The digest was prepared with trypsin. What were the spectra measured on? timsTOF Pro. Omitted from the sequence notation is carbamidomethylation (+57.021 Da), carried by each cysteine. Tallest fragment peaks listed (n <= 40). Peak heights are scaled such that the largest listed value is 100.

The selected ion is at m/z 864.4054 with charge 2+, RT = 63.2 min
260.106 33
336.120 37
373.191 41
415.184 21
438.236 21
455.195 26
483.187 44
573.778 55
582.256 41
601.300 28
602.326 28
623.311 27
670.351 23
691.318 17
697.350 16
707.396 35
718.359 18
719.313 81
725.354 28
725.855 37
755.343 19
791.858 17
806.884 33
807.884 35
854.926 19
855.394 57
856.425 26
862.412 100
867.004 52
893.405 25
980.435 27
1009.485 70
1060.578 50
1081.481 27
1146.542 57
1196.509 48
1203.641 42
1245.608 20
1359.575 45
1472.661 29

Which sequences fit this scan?
DYGFVHFGSIEEAEK
Confidence in the match: 99%
Not ruled out: none found

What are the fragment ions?
m/z 336.120: b_3
m/z 455.195: a_4
m/z 483.187: b_4
m/z 573.778: y_10^2+
m/z 582.256: b_5
m/z 623.311: y_11^2+
m/z 691.318: a_6
m/z 718.359: y_6
m/z 719.313: b_6
m/z 725.354: y_13^2+
m/z 725.855: y_13^2+ M+1
m/z 806.884: y_14^2+
m/z 855.394: prec-H2O^2+
m/z 862.412: y_8
m/z 1009.485: y_9
m/z 1146.542: y_10
m/z 1245.608: y_11

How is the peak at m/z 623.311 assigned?
The peak at m/z 623.311 comes from y_11^2+, that is, the last 11 residues (VHFGSIEEAEK), charge 2+.

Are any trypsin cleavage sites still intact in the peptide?
Zero.

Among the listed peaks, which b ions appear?
b3, b4, b5 and b6.

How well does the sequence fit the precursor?
Taking 864.3992 as the calculated m/z, the error equals +7.2 ppm.